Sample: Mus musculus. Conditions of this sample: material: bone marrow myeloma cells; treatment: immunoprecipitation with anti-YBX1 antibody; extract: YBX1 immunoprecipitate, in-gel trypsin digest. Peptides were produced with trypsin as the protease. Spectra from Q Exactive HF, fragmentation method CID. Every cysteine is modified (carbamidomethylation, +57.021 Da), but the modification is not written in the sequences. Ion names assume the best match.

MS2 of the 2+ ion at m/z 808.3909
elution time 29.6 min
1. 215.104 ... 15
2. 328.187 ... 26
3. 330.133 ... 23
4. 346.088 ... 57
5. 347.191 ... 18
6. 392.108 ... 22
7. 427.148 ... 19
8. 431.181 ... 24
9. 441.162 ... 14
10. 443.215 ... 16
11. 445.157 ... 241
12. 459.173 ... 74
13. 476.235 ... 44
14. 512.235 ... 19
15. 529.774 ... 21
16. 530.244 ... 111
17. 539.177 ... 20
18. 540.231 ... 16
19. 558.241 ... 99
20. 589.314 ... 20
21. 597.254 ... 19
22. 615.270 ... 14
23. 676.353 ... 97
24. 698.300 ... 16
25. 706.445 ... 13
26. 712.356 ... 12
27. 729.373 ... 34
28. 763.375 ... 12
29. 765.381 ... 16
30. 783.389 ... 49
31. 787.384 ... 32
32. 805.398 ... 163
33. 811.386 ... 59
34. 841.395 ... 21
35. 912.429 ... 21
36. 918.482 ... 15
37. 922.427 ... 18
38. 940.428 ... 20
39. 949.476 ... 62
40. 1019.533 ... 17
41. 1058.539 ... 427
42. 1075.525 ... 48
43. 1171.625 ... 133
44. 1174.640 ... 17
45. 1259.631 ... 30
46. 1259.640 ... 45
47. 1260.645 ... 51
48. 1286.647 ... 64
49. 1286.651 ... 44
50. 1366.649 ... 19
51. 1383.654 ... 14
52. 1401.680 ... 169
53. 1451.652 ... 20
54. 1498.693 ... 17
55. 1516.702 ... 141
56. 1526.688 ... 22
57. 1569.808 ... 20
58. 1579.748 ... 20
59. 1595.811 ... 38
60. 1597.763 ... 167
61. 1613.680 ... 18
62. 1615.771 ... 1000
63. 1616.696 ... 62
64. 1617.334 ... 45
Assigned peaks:
mz,ion
347.191,y(3)+ +EAK
476.235,y(4)+ +E
589.314,y(5)+ +L
676.353,y(6)+ +S
805.398,y(7)+ +E
918.482,y(8)+ +I
1058.539,y(10)+ +GT(-18.01)
529.774,y(10)++
1171.625,y(11)+ +L
1286.647,y(12)+ +D
1401.680,y(13)+ +D
1516.702,y(14)+ +D
215.104,b(2)+ +VD
330.133,b(3)+ +D
445.157,b(4)+ +D
558.241,b(5)+ +L
615.270,b(6)+ +G
698.300,b(7)+ +T(-18.01)
811.386,b(8)+ +I
940.428,b(9)+ +E
787.384,y(7)-H2O+
1383.654,y(13)-H2O+
1498.693,y(14)-H2O+
427.148,b(4)-H2O+
540.231,b(5)-H2O+
597.254,b(6)-H2O+
922.427,b(9)-H2O+
1451.652,b(14)-H2O+
530.244,a(5)+
783.389,a(8)+
912.429,a(9)+
1615.771,prec+
346.088,int(DDD)
443.215,int(LEEA)
459.173,int(DDDL)
Match: VDDDLGT(-18.01)IESLEEAK (leaning)